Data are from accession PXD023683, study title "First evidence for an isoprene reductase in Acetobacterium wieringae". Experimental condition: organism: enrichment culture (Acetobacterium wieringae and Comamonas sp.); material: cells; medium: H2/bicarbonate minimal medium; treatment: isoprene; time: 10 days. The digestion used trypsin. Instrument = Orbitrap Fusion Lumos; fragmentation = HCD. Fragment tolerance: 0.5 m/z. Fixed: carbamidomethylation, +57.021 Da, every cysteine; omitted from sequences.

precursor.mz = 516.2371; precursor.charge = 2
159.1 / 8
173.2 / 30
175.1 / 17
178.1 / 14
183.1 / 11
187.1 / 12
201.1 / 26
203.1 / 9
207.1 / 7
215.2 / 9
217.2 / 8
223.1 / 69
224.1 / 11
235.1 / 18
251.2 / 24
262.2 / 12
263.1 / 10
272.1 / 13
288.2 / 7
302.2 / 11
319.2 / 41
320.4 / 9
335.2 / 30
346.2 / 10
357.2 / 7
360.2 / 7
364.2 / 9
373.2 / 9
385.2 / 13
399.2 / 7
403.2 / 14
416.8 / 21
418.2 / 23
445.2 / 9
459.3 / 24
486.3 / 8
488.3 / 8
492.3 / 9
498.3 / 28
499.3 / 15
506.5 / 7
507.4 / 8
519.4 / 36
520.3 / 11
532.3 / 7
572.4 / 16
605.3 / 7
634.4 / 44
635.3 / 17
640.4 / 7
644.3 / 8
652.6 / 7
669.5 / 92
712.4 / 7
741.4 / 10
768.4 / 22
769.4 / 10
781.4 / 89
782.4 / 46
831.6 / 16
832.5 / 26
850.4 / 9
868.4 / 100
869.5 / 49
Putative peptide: YSFDTVGDK
ID confidence: 0.99
PTMs: none | Formula: C46H66N10O17 | Calculated monoisotopic mass: 1030.4607 Da | Precursor mass error: -1.1 ppm | Matched intensity: 46% | Neutral mass: 1030.460 Da
Peak labels: a2 at 223.1, b2 at 251.2, y2 at 262.2, y3-NH3 at 302.2, y3 at 319.2, y4 at 418.2, precursor-H2O^2 at 507.4, y5 at 519.4, y5 M+1 at 520.3, y6 at 634.4, y6 M+1 at 635.3, y7 at 781.4, y7 M+1 at 782.4, y8-H2O at 850.4, y8 at 868.4, y8 M+1 at 869.5